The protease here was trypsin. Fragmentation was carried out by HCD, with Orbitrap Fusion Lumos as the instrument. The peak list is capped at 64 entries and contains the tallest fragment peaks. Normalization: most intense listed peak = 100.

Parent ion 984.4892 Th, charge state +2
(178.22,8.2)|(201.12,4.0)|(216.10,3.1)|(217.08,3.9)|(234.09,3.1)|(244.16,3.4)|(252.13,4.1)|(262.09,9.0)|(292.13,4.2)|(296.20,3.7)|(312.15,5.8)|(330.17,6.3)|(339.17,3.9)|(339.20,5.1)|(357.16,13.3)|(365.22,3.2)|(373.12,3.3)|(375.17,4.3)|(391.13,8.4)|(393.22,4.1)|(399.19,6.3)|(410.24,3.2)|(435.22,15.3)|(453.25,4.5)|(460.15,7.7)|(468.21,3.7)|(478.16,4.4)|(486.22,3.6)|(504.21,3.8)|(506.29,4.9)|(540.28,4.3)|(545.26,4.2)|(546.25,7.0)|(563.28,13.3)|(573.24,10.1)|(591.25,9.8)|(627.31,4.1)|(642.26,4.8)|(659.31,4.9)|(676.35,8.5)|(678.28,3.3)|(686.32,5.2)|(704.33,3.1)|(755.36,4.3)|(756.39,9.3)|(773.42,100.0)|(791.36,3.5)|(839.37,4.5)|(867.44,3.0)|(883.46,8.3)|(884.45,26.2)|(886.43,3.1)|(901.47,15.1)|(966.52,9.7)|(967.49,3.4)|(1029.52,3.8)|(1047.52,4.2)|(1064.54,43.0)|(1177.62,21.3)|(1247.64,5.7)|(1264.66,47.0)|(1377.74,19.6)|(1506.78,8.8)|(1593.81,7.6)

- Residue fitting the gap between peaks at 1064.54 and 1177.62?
  The separation is 113.08, consistent with leucine or isoleucine (L/I) at residue mass 113.08.

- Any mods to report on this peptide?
  Yes, the peptide is modified: propionamide on C3.

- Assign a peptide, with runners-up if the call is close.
  LSC[Propionamide]SELSLYQPLQNSSK
Reliability: highly likely

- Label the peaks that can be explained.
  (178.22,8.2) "unassigned"|(201.12,4.0) "b2"|(216.10,3.1) "unassigned"|(217.08,3.9) "int SE"|(234.09,3.1) "int SC[Propionamide]-28"|(244.16,3.4) "unassigned"|(252.13,4.1) "unassigned"|(262.09,9.0) "int SC[Propionamide]"|(292.13,4.2) "int YQ"|(296.20,3.7) "unassigned"|(312.15,5.8) "int SEL-18"|(330.17,6.3) "int SEL"|(339.17,3.9) "unassigned"|(339.20,5.1) "int QPL"|(357.16,13.3) "b3-18"|(365.22,3.2) "unassigned"|(373.12,3.3) "int C[Propionamide]SE-18"|(375.17,4.3) "b3"|(391.13,8.4) "int C[Propionamide]SE"|(393.22,4.1) "unassigned"|(399.19,6.3) "unassigned"|(410.24,3.2) "unassigned"|(435.22,15.3) "y4"|(453.25,4.5) "int PLQN"|(460.15,7.7) "unassigned"|(468.21,3.7) "unassigned"|(478.16,4.4) "int SC[Propionamide]SE"|(486.22,3.6) "unassigned"|(504.21,3.8) "int C[Propionamide]SEL"|(506.29,4.9) "unassigned"|(540.28,4.3) "int PLQNS"|(545.26,4.2) "y5-18"|(546.25,7.0) "y5-17"|(563.28,13.3) "y5"|(573.24,10.1) "b5-18"|(591.25,9.8) "b5"|(627.31,4.1) "int PLQNSS"|(642.26,4.8) "unassigned"|(659.31,4.9) "unassigned"|(676.35,8.5) "unassigned"|(678.28,3.3) "unassigned"|(686.32,5.2) "b6-18"|(704.33,3.1) "b6"|(755.36,4.3) "unassigned"|(756.39,9.3) "y7-17"|(773.42,100.0) "y7"|(791.36,3.5) "b7"|(839.37,4.5) "unassigned"|(867.44,3.0) "unassigned"|(883.46,8.3) "y8-18"|(884.45,26.2) "unassigned"|(886.43,3.1) "b8-18"|(901.47,15.1) "y8"|(966.52,9.7) "unassigned"|(967.49,3.4) "unassigned"|(1029.52,3.8) "unassigned"|(1047.52,4.2) "y9-17"|(1064.54,43.0) "y9"|(1177.62,21.3) "y10"|(1247.64,5.7) "y11-17"|(1264.66,47.0) "y11"|(1377.74,19.6) "y12"|(1506.78,8.8) "y13"|(1593.81,7.6) "y14"

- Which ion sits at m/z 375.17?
  The peak at m/z 375.17 comes from b3, that is, the first 3 residues (LSC), charge 1+.